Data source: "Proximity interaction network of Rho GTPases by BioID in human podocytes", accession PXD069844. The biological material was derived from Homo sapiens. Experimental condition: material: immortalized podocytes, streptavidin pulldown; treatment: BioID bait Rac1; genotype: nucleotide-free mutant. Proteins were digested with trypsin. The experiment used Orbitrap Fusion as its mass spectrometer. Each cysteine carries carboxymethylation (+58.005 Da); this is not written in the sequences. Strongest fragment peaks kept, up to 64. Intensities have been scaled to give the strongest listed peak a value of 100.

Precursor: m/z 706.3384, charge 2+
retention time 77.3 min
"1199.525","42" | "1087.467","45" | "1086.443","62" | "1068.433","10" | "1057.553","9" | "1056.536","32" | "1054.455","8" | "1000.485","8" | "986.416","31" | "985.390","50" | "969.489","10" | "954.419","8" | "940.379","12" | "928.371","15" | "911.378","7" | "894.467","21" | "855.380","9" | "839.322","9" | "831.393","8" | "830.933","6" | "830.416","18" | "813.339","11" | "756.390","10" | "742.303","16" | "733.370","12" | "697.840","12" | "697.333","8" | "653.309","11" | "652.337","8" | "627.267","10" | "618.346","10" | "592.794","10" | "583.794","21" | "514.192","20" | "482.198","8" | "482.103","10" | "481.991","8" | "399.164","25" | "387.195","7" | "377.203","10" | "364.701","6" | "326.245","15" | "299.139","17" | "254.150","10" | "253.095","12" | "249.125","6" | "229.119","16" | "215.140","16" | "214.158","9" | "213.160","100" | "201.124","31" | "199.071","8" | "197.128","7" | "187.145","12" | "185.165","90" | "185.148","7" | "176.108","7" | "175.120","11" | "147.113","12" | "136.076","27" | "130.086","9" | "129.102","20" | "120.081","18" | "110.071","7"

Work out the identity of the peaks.
399.164 → y3 +HDQ
514.192 → y4 +D
627.267 → y5 +I
742.303 → y6 +D
813.339 → y7 +A
928.371 → y8 +D
985.390 → y9 +G
1086.443 → y10 +T
1199.525 → y11 +I
213.160 → b2 +IV
326.245 → b3 +I
1068.433 → y10-H2O
185.165 → a2
697.333 → prec-H2O 2+
187.145 → internal-IT-CO
197.128 → internal-IT-H2O
201.124 → internal-DI-CO
215.140 → internal-IT
229.119 → internal-DI
253.095 → internal-DH
110.071 → H immonium
697.840 → prec-H2O 2+ isotope

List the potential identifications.
- IVITGDADIDHDQ	firm

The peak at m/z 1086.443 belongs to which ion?
m/z 1086.443 = y10; the last 10 residues (TGDADIDHDQ), charge 1+.

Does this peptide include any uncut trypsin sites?
None were missed.

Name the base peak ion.
m/z 213.160 is identified as b2, representing the first 2 residues (IV), charge 1+.

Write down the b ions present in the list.
b2 and b3.